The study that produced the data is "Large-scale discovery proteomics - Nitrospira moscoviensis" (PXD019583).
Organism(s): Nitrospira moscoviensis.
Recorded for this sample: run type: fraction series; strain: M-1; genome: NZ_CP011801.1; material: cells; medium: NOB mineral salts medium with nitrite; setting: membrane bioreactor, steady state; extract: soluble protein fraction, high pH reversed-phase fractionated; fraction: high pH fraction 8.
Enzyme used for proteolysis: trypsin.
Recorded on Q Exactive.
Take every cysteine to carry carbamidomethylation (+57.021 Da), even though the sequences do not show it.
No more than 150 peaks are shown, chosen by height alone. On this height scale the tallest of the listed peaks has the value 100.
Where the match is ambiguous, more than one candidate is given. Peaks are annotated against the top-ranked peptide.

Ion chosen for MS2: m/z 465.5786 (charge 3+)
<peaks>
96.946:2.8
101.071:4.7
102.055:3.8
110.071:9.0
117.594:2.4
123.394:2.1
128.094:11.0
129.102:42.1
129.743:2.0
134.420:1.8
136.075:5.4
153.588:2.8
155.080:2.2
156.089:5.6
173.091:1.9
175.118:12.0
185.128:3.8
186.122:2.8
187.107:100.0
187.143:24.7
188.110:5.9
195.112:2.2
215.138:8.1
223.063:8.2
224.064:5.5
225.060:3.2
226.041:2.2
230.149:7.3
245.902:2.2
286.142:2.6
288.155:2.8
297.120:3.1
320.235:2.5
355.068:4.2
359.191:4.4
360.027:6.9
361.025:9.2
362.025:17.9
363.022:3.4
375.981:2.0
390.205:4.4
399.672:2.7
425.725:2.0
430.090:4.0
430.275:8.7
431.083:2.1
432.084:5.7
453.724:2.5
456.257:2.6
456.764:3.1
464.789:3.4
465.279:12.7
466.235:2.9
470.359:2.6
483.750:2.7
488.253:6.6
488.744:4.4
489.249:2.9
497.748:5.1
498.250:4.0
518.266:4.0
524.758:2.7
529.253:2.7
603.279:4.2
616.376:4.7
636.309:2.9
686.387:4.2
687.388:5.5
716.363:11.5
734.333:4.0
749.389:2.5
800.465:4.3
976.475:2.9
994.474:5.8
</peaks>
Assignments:
187.107 → y2
110.071 → imm(H)
230.149 → b2
188.110 → y2 13C
497.748 → b10^2
488.744 → b10-H2O^2
359.191 → b3
498.250 → b10^2 13C
102.055 → imm(E)
489.249 → b10-H2O^2 13C
976.475 → b10-H2O
288.155 → y3
425.725 → y9-H2O^2
First choice: TKEPAHGTTAITPA
Reliability: 0.90
Modifications: none; Formula: C60H99N17O21; Share of listed intensity explained: 31%; Protein match: Apolipoprotein N-acyltransferase (lnt, A0A0K2GCV3)